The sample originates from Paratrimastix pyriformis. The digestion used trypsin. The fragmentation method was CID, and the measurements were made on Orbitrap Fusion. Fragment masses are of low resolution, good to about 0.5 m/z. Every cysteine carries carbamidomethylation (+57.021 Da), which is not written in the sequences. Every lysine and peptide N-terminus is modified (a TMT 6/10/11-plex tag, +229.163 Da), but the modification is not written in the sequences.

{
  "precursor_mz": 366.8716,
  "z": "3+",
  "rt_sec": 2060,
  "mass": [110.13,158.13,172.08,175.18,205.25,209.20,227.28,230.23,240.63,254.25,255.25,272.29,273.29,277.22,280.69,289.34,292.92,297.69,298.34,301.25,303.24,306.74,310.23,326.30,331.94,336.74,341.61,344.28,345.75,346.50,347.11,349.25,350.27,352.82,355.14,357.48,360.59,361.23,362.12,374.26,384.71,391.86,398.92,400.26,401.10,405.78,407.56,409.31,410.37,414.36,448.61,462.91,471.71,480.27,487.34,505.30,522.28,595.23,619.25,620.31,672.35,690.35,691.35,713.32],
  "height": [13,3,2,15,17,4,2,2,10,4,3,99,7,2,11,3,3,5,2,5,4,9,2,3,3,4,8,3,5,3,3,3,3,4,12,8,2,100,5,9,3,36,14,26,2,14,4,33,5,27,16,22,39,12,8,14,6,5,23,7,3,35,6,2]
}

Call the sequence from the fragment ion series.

At charge 3+, a precursor m/z of 366.8716 gives a neutral mass of 1097.593 Da.

We read the y series from the C-terminus, starting from water plus a proton (19.018):
y1 175.18: +156.16 = R
y2 272.29: +97.11 = P
y3 409.31: +137.02 = H
y4 480.27: +70.96 = A
From the final y ion to the full peptide (MH+): 618.33 = a gap (residues unknown)

b series, read from the N-terminus, beginning at a proton (1.007):
b1 301.25: +300.24 = A with the terminal +229.16
b3 505.30: +204.05 = tentatively F + G, or G + M(+15.99), order unknown
b4 619.25: +113.95 = N
b5 690.35: +71.10 = A
Going from the last b ion to the whole peptide (MH+ minus water): 390.24 = a gap (residues unknown)

Partial sequence: A[204.05]NAHPR.

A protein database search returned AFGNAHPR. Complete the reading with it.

The gap of 204.05 is FG, calculated 204.090.
The whole peptide comes to 1097.593 Da, against 1097.593 measured.

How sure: confident, 99%
Annotation:
| m/z | ion |
|---|---|
| 361.23 | p-H2O 3+ |
| 272.29 | y2 |
| 690.35 | b5 |
| 409.31 | y3 |
| 414.36 | b6 2+ |
| 619.25 | b4 |
| 462.91 | b7 2+ |
| 205.25 | y3 2+ |
| 175.18 | y1 |
| 505.30 | b3 |
| 110.13 | imm H |
| 480.27 | y4 |
| 240.63 | y4 2+ |
| 487.34 | b3-H2O |
| 620.31 | b4 isotope |
| 691.35 | b5 isotope |
| 301.25 | b1 |
| 410.37 | y3 isotope |
| 297.69 | y5 2+ |
| 326.30 | y6 2+ |